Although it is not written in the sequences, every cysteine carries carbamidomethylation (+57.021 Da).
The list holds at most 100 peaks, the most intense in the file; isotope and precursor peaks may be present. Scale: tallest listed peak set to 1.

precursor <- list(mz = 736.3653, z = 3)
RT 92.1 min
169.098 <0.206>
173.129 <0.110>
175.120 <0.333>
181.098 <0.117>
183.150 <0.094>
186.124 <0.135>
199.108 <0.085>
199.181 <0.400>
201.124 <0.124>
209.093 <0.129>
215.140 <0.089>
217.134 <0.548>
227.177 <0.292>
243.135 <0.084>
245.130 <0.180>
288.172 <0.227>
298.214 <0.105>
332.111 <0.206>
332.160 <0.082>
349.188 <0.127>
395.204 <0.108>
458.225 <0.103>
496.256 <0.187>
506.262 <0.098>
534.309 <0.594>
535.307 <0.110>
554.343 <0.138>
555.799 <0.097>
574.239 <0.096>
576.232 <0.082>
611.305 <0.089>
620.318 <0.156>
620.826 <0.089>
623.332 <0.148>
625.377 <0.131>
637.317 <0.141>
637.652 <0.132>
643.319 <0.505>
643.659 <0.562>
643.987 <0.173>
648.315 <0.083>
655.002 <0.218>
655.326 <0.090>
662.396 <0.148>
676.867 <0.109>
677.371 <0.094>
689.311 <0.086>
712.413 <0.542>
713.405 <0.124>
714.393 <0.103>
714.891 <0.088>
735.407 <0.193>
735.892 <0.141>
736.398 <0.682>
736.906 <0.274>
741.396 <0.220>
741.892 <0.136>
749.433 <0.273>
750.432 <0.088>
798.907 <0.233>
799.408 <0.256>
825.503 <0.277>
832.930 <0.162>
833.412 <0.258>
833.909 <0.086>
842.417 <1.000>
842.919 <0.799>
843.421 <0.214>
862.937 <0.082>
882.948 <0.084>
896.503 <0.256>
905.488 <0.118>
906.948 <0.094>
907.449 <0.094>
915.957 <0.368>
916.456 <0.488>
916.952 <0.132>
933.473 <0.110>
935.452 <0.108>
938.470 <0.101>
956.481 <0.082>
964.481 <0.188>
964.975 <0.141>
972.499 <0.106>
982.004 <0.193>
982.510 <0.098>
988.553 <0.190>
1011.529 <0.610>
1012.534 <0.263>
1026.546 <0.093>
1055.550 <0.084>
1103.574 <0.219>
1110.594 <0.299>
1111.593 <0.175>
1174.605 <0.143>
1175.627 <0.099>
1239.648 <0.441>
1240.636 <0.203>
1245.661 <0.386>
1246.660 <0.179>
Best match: (-17.03)-QPAPFSDEIEVDFSKPYVR
How sure: very strong
Not ruled out: n/a
PTMs: cyclisation to pyroglutamate on the N-terminus | Calculated monoisotopic mass: 2206.0582 Da | Explained intensity: 52% | Backbone bonds with an ion: 15 of 18 | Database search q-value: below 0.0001 | Species: Homo sapiens | Residues whose order the peaks leave open: Q1-P2, P16-V18
Identified fragments: 842.417 = y14^2 | 842.919 = y14^2 iso1 | 1011.529 = y8 | 534.309 = y4 | 643.659 = y16^3 iso1 | 643.319 = y16^3 | 916.456 = y15^2 iso1 | 1239.648 = y10 | 915.957 = y15^2 | 175.120 = y1 | 1110.594 = y9 | 749.433 = y6 | 1012.534 = y8 iso1 | 833.412 = y14-18^2 | 799.408 = y13^2 iso1 | 896.503 = y7 | 798.907 = y13^2 | 741.396 = y12^2 | 843.421 = y14^2 iso2 | 332.111 = internal SDE | 964.481 = y16^2 | 1111.593 = y9 iso1 | 643.987 = y16^3 iso2 | 620.318 = y10^2 | 662.396 = y5 | 964.975 = y16^2 iso1 | 741.892 = y12^2 iso1 | 916.952 = y15^2 iso2 | 209.093 = b2 | 181.098 = a2 | 676.867 = y11^2 | 506.262 = y8^2 | 555.799 = y9^2 | 677.371 = y11^2 iso1 | 907.449 = y15-18^2 iso1 | 906.948 = y15-18^2 | 611.305 = y10-18^2 | 750.432 = y6 iso1 | 833.909 = y14-18^2 iso1 | 332.160 = internal PFS | 576.232 = internal PFSDE

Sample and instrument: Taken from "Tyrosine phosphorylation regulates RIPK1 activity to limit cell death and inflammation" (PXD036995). The biological source of the sample is Homo sapiens. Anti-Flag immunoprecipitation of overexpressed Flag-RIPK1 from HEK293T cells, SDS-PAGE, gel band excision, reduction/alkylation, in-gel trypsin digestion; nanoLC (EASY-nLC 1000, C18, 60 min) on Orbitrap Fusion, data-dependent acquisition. Experimental condition: strain: HEK293T; material: cells; genotype: overexpression of Flag-tagged human RIPK1; treatment: anti-Flag pull-down of Flag-RIPK1; extract: anti-Flag immunoprecipitate, in-gel tryptic digest. Cleavage enzyme: trypsin. Acquisition details: instrument Orbitrap Fusion, fragmentation HCD.